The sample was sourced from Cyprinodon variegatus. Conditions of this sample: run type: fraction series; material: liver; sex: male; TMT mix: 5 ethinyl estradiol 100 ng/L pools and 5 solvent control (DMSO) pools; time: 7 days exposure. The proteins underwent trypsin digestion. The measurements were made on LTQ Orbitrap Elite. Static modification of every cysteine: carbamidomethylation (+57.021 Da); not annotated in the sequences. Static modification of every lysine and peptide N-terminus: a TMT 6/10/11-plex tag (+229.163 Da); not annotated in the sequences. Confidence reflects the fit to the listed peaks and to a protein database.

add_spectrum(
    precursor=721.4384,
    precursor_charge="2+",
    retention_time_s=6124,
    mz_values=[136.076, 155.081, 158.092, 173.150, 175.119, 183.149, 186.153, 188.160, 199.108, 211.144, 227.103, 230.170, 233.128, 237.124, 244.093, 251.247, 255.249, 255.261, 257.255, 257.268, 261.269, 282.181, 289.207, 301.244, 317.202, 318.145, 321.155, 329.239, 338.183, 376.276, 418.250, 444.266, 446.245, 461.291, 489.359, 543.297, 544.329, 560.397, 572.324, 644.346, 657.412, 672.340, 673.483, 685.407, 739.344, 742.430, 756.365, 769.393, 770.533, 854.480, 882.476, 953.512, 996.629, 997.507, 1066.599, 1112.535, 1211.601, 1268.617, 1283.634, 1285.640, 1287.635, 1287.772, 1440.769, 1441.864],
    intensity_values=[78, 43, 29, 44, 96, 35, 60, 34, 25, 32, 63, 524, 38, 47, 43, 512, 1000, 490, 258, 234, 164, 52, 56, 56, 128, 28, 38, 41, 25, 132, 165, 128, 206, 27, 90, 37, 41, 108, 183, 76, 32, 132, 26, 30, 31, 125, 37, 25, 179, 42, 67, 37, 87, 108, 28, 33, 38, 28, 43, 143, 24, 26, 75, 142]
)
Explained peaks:
* 376.276 = y1
* 489.359 = y2
* 560.397 = y3
* 673.483 = y4
* 770.533 = y5
* 996.629 = y7
* 317.202 = b1
* 446.245 = b2
* 543.297 = b3
* 672.340 = b4
* 769.393 = b5
* 882.476 = b6
* 953.512 = b7
* 1066.599 = b8
* 289.207 = a1
* 418.250 = a2
* 644.346 = a4
* 854.480 = a6
* 1441.864 = prec
* 282.181 = internal PLA
* 230.170 = intact tag
Putative IDs:
#1 SEPEPLALK: firm, 99%
Modifications: only the fixed ones | Elemental formula: C60[13C]8H114N12[15N]2O19 | Matched intensity: 33% | Organism: Cyprinodon variegatus | Observed mass: 1440.862 Da | Order taken from the database: none